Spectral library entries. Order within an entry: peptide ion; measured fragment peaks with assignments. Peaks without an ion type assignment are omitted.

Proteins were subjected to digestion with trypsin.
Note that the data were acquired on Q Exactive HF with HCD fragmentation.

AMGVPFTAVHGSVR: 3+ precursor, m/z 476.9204
104.054	131	immonium M
110.072	320	immonium H
120.081	999	immonium F
143.118	144	internal-AV-CO
158.093	74	y1-NH3
169.134	153	internal-VP-CO
171.113	86	internal-AV
173.093	78	internal-TA
175.091	571	a2
175.120	442	y1
197.129	103	internal-VP
203.085	368	b2
217.134	512	internal-PF-CO
245.129	226	internal-PF
260.107	454	b3
278.154	121	y5++
346.177	132	internal-PFT
413.731	143	y8++
417.215	118	internal-PFTA
418.242	245	y4
487.266	142	y9++
516.286	78	internal-PFTAV
526.787	120	y10-H2O++
535.792	362	y10++
555.301	457	y5
654.371	239	y6
725.407	249	y7
826.455	518	y8
973.524	179	y9
1070.578	77	y10
Estimated confidence: almost certain, 99%

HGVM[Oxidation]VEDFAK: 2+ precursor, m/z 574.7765
84.045	173	immonium E-H2O
84.082	564	immonium K-NH3
102.056	118	immonium E
104.054	110	immonium M
110.072	762	immonium H
120.081	446	immonium F
129.103	999	y1-H2O
130.087	294	y1-NH3
147.113	485	y1
195.088	213	b2
200.140	109	y2-H2O
201.124	173	y2-NH3
218.151	155	y2
294.157	67	b3
365.219	106	y3
542.776	125	p-CH4SO++
720.337	83	b7-CH4SO
784.330	90	b7
947.485	88	y9-CH4SO
Estimated confidence: almost certain, 99%

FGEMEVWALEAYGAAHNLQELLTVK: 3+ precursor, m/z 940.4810
197.129	150	internal-LT-H2O
199.181	125	internal-LL-CO
201.123	283	internal-TV
205.098	553	b2
215.140	141	internal-LT
227.176	107	internal-LL
228.135	105	internal-NL
229.119	284	internal-EV
242.150	125	internal-LQ
243.134	193	internal-LE
246.182	143	y2
258.124	151	internal-WA
261.091	287	internal-EM
286.157	133	internal-VW
306.145	170	a3
314.172	115	internal-ALE
318.113	191	internal-GEM
334.141	999	b3
347.229	310	y3
360.160	144	internal-MEV
460.315	146	y4
465.181	175	b4
576.211	114	b5-H2O
594.223	198	b5
665.295	131	a6
693.293	121	b6
814.445	174	y15++
878.967	228	y16++
934.464	112	p-H2O+++
935.517	247	y17++
971.025	323	y18++
1057.625	223	y9
1064.065	491	y19++
1194.690	372	y10
1265.714	267	y11
1336.747	161	y12
1393.785	481	y13
1556.841	207	y14
1557.845	219	y14 isotope
1627.879	200	y15
1756.928	105	y16
Estimated confidence: almost certain, 99%

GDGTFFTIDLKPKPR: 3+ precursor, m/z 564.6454
120.081	999	immonium F
145.061	88	a2
173.056	190	b2
175.119	217	y1
230.078	83	b3
272.173	164	y2
313.115	101	b4-H2O
330.166	137	internal-TID
369.754	98	y6++
483.809	105	y8++
497.321	820	y4
534.334	300	y9++
607.868	431	y10++
625.416	187	y5
681.402	260	y11++
738.500	197	y6
853.527	247	y7
966.611	133	y8
1067.661	114	y9
Estimated confidence: almost certain, 99%

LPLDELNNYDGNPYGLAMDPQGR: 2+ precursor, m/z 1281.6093
183.150	56	a2
211.145	64	b2
226.119	16	internal-PQ
232.141	57	y2
245.078	14	internal-DE
324.229	16	b3
326.172	108	internal-PLD
358.162	26	internal-LDE
439.258	51	b4
440.226	34	y4-NH3
455.215	97	internal-PLDE
457.253	999	y4
540.305	63	a5
550.290	30	b5-H2O
568.299	131	b5
572.280	87	y5
653.389	63	a6
681.386	41	b6
682.341	34	internal-PLDELN
703.321	67	y6
774.359	163	y7
778.398	14	b7-NH3
795.429	37	b7
887.442	44	y8
892.447	26	b8-NH3
909.470	37	b8
944.464	148	y9
1055.512	24	b9-NH3
1072.534	34	b9
1107.526	25	y10
1170.538	14	b10-NH3
1187.560	46	b10
1204.581	276	y11
1301.606	12	y12-NH3
1318.623	48	y12
1341.601	20	b12-NH3
1358.624	40	b12
1375.646	215	y13
1472.656	12	y14-H2O
1473.647	24	y14-NH3
1490.672	177	y14
1653.735	73	y15
1767.776	52	y16
1864.806	16	y17-NH3
1881.821	62	y17
1994.915	24	y18
Estimated confidence: almost certain, 99%

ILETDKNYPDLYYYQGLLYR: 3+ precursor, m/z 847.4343
175.119	447	y1
199.181	592	a2
227.176	399	b2
299.171	176	internal-QGL
326.171	187	internal-PDL
338.184	176	y2
451.267	160	y3
480.246	164	b8-H2O++
621.373	635	y5
749.433	591	y6
912.496	999	y7
977.497	218	b8
1075.560	851	y8
1189.576	227	b10
1238.625	390	y9
1302.665	188	b11
1563.786	366	y12
Estimated confidence: almost certain, 99%